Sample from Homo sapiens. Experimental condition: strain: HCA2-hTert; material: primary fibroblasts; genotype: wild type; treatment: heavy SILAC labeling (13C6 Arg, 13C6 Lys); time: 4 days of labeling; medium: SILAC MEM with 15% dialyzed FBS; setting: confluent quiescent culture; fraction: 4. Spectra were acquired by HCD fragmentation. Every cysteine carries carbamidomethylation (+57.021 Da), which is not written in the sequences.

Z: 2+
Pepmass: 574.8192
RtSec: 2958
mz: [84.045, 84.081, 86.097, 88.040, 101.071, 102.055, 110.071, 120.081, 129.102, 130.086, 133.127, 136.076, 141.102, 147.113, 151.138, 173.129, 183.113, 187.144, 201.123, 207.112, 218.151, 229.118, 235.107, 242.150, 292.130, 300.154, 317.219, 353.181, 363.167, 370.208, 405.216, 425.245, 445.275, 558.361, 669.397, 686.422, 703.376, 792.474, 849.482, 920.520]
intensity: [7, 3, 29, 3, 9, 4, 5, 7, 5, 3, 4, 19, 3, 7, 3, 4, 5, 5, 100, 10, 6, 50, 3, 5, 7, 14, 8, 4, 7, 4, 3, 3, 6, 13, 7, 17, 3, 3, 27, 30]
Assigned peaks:
201.123  a2
229.118  b2
920.520  y8
86.097  immonium L/I
849.482  y7
136.076  immonium Y
686.422  y6
300.154  b3
558.361  y5
207.112  internal AY-CO
101.071  immonium Q
317.219  y3
363.167  internal AYQ
147.113  y1
292.130  internal YQ
669.397  y6-NH3
84.045  immonium Q-NH3
445.275  y4
218.151  y2
242.150  internal QL
129.102  y1-H2O
370.208  internal QLQ
88.040  a1
235.107  internal AY
130.086  y1-NH3
84.081  immonium K-NH3
405.216  internal YQL
425.245  y7++
Sequences that fit:
* DLAYQLQVAK (very strong)
Modified residues: none
Matched intensity: 89%
Cleavages seen: 8 of 9
Stretches of unproven order: D1-L2